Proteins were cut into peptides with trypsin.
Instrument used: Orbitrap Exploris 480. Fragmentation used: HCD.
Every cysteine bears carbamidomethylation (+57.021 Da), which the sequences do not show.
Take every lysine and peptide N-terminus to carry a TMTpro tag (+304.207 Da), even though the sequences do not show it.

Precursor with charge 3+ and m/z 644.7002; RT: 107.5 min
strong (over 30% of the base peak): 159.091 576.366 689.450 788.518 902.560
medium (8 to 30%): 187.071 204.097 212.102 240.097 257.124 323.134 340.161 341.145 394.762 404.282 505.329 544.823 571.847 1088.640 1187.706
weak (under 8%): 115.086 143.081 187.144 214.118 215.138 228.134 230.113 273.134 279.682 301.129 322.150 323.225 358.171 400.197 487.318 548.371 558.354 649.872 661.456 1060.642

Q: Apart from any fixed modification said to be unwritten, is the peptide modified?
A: Negative.

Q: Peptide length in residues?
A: It contains 15 residues.

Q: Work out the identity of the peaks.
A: y2 (204.097) | b1 (404.282) | b2 (505.329) | b3 (576.366) | b4 (689.450) | b5 (788.518) | b6 (902.560) | b7 (1088.640) | b8 (1187.706) | y2-NH3 (187.071) | y3-H2O (257.124) | b2-H2O (487.318) | b3-H2O (558.354) | a3 (548.371) | a4 (661.456) | a7 (1060.642) | internal-AA-CO (115.086) | internal-AA (143.081) | internal-TL-CO (187.144) | internal-QT-H2O (212.102) | internal-VN (214.118) | internal-TL (215.138) | internal-VQ (228.134) | internal-QT (230.113) | internal-NW-CO (273.134) | internal-NW (301.129) | internal-QQT-H2O (340.161) | internal-QQT (358.171) | internal-VNW (400.197) | immonium W (159.091)

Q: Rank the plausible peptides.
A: VTALVNWVQQTLAAN, 99%